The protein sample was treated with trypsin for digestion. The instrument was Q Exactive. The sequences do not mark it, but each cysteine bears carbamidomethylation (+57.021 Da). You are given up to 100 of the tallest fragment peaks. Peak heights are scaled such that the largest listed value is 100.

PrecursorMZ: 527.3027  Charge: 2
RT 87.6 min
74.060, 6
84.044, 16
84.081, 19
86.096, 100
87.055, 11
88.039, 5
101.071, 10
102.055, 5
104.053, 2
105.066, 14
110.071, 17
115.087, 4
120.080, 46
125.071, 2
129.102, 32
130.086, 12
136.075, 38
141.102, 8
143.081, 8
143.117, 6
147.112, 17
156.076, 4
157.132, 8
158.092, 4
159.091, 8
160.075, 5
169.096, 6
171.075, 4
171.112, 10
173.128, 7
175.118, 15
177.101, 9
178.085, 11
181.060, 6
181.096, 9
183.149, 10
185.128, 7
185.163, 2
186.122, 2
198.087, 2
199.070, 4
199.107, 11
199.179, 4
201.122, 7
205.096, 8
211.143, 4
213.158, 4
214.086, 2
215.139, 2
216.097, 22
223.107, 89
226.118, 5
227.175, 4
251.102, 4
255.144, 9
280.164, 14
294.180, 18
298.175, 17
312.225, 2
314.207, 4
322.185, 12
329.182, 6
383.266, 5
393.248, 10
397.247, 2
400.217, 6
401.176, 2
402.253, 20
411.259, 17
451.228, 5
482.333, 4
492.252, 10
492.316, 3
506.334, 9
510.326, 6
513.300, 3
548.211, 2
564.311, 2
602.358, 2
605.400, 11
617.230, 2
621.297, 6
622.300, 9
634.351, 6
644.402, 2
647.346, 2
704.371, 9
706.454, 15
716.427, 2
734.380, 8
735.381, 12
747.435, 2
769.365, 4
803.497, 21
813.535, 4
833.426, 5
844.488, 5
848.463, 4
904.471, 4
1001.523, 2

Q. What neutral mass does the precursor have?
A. Using (m/z − 1.00728) × 2, the mass is 1052.591 Da.

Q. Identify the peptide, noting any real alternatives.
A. SYPTVLVFK - confident, 99%

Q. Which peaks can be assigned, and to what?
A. 74.060 imm(T), 84.081 imm(K-NH3), 86.096 imm(L/I), 120.080 imm(F), 129.102 y1-H2O, 130.086 y1-NH3, 136.075 imm(Y), 147.112 y1, 171.112 internal PT-CO, 173.128 internal TV-CO, 181.096 internal PT-H2O, 185.163 internal VL-CO, 199.107 internal PT, 201.122 internal TV, 213.158 internal VL, 223.107 a2, 251.102 b2, 280.164 internal PTV-H2O, 294.180 y2, 298.175 internal PTV, 312.225 internal VLV, 314.207 internal TVL, 393.248 y3, 402.253 y7++, 411.259 internal PTVL, 506.334 y4, 510.326 internal PTVLV, 605.400 y5, 803.497 y7
Likely also present: SQIAIPAQGM[Oxidation]IEFR (3+, m/z 526.28): 175.118 y1, 216.097 b2, 322.185 y2, 329.182 b3, 400.217 b4, 451.228 y3, 513.300 b5, 564.311 y4